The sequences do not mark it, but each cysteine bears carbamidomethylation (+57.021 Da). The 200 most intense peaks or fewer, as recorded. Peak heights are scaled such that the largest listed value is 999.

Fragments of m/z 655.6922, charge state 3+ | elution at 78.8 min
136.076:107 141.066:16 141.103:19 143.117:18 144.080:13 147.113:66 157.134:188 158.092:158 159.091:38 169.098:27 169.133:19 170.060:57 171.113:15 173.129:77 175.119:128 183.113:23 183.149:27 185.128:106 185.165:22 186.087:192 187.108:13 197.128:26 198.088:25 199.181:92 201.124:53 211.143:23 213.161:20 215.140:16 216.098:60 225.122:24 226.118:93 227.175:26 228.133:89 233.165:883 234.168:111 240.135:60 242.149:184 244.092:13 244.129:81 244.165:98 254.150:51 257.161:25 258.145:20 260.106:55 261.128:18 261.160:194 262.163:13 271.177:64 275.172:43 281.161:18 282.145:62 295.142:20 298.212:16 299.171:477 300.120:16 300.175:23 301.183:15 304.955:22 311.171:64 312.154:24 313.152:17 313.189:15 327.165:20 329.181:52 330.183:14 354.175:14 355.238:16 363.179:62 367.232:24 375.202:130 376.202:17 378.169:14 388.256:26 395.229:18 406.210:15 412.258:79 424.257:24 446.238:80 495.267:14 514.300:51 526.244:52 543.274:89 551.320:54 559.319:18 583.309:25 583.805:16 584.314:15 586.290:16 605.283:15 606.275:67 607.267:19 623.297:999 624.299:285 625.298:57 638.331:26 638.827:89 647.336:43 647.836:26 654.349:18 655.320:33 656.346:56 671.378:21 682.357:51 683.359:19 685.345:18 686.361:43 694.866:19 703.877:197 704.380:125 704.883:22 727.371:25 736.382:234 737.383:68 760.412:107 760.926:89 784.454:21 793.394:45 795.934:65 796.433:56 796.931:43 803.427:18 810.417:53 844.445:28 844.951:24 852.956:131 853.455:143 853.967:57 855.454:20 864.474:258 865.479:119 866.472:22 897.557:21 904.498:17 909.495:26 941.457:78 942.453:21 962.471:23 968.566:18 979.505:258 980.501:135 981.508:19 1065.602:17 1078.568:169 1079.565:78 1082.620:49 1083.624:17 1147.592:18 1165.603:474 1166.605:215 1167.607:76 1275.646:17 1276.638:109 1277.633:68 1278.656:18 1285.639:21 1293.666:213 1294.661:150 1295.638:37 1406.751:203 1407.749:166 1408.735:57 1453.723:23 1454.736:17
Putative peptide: FLNAILQSVDKIPYGMR
Probability correct: 0.99
Mods: none
Elemental formula: C90H145N23O24S
Calculated monoisotopic mass: 1964.0554 Da
Mass error: -0.3 ppm
What each peak is:
imm. Y: 136.076
internal AI-CO: 157.134
y1-NH3: 158.092
internal SV-H2O: 169.098
y1: 175.119
internal IP-CO: 183.149
internal AI: 185.128
internal NA: 186.087
internal SV: 187.108
internal QS-H2O: 198.088
internal IL-CO: 199.181
internal IP: 211.143
internal QS: 216.098
internal IL: 227.175
internal LN: 228.133
a2: 233.165
a2 M+1: 234.168
internal LQ: 242.149
internal DK: 244.129
b2: 261.160
b2 M+1: 262.163
internal AIL: 298.212
internal LNA: 299.171
internal LNA M+1: 300.175
internal LQS-H2O: 311.171
y5++: 312.154
internal LQS: 329.181
internal LQS M+1: 330.183
y3: 363.179
b3: 375.202
b3 M+1: 376.202
internal LNAI: 412.258
b4: 446.238
y4: 526.244
b5: 559.319
y10++: 583.309
y5-NH3: 606.275
y5: 623.297
y5 M+1: 624.299
y5 M+2: 625.298
y11-H2O++: 638.331
y11-NH3++: 638.827
y11++: 647.336
y11++ M+1: 647.836
y12-H2O++: 694.866
y12++: 703.877
y12++ M+1: 704.380
y12++ M+2: 704.883
y6: 736.382
y6 M+1: 737.383
y13++: 760.412
y14++: 795.934
y14++ M+1: 796.433
y14++ M+2: 796.931
y15-NH3++: 844.445
y15-NH3++ M+1: 844.951
y15++: 852.956
y15++ M+1: 853.455
y7: 864.474
y7 M+1: 865.479
y16++: 909.495
y8-NH3: 962.471
b9-H2O: 968.566
y8: 979.505
y8 M+1: 980.501
y8 M+2: 981.508
y9: 1078.568
y9 M+1: 1079.565
y10-H2O: 1147.592
y10: 1165.603
y10 M+1: 1166.605
y10 M+2: 1167.607
y11-H2O: 1275.646
y11-NH3: 1276.638
y11-NH3 M+1: 1277.633
y11: 1293.666
y11 M+1: 1294.661
y12: 1406.751
y12 M+1: 1407.749

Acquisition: The sample was taken from Dreissena polymorpha. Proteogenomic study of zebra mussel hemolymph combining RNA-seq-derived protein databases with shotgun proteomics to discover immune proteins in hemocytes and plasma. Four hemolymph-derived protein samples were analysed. Enzymatic digestion was performed using trypsin. Spectra from Q Exactive.